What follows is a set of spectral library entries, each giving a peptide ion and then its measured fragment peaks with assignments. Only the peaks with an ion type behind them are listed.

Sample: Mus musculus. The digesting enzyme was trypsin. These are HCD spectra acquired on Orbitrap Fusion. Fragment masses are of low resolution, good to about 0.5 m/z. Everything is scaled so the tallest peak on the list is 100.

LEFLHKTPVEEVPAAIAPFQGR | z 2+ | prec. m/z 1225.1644
[
175.15   21 y1
243.11   16 b2
390.18   27 b3
604.39   35 y5
612.41   38 a5
640.34   63 b5
641.42   18 b5 isotope
675.47   28 y6
768.50   100 b6
769.44   33 b6 isotope
788.48   29 y7
869.51   76 b7
870.52   40 b7 isotope
974.31   46 y18++
1027.59   85 y10
1028.72   33 y10 isotope
1215.98   38 parent-H2O++
1422.76   20 b12
1580.81   20 y15
]
Match confidence: very strong

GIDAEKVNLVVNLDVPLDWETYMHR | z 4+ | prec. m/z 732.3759
[
136.12   13 Y immonium
143.14   34 a2
171.15   14 b2
175.14   10 y1
286.15   8 b3
312.26   10 y2
425.21   11 y3-H2O
443.24   11 y3
470.69   10 b9++
511.82   8 y7++
520.42   6 b10++
569.52   6 y8++
606.36   8 y4
674.54   100 y10++ or b13-H2O++
683.52   7 b13++
707.38   12 y5
724.04   24 y11++
781.54   18 y12++ or b15-H2O++
827.49   20 b8
828.53   11 b8 isotope
836.40   11 y6
895.70   16 b17++
940.53   48 b9
941.52   26 b9 isotope
944.66   14 y15++
1022.52   21 y7
1023.50   12 y7 isotope
1039.61   25 b10
1040.63   13 b10 isotope
1137.50   16 y8
1138.56   16 b11
1139.62   7 b11 isotope
1250.55   7 y9
1347.63   60 y10
1348.63   44 y10 isotope
]
Match confidence: very strong

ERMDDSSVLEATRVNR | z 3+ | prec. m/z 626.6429
[
175.09   12 y1
269.15   6 b2-NH3
286.09   3 b2
358.89   15 y6++ or b6-H2O++
388.23   3 y3
532.25   6 b4
581.87   5 b10++
583.89   46 y15+++
616.59   30 y11++
621.01   100 parent-H2O+++
647.27   11 b5
674.04   16 y12++
731.55   10 y13++
797.12   14 y14++
803.38   5 b7-H2O
821.41   6 b7
828.43   9 y7-NH3
852.62   17 b15++
920.37   8 b8
921.34   4 b8 isotope
941.57   5 y8-NH3
942.50   2 y8-NH3 isotope
1033.48   2 b9
1162.50   4 b10
1163.44   3 b10 isotope
]
Match confidence: very strong

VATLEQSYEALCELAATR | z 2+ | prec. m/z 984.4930
[
136.10   52 Y immonium
171.14   33 b2
175.15   57 y1
272.15   62 b3
276.14   43 y2
329.21   34 y3-H2O
418.22   36 y4
514.28   30 b5
531.33   33 y5
763.38   65 y7
764.45   31 y7 isotope
876.48   52 y8
877.53   37 y8 isotope
947.53   96 y9
948.54   54 y9 isotope
1076.55   100 y10
1077.63   63 y10 isotope
1239.59   70 y11
1240.64   58 y11 isotope
1326.68   78 y12
1454.65   38 y13
]
Match confidence: very strong

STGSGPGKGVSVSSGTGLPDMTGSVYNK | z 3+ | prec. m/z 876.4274
[
129.17   8 y1-H2O
147.12   4 y1
228.15   5 b3-H2O
261.16   6 y2
315.19   4 b4-H2O
333.23   5 b4
372.20   7 b5-H2O
390.17   4 b5
424.28   8 y3
523.36   5 y4
556.35   29 y10++
667.46   11 y6
693.34   11 b17-H2O++
702.49   9 b17++
768.40   12 y7
769.44   6 y7 isotope
870.70   13 parent-H2O+++
900.47   6 y18++
915.48   6 b11
1014.55   19 b12 or y9
1094.54   8 y10-NH3
1101.53   6 b13
1111.53   100 y10
1112.50   55 y10 isotope
1224.67   4 y11
1281.67   7 y12
1282.64   6 y12 isotope
]
Match confidence: very strong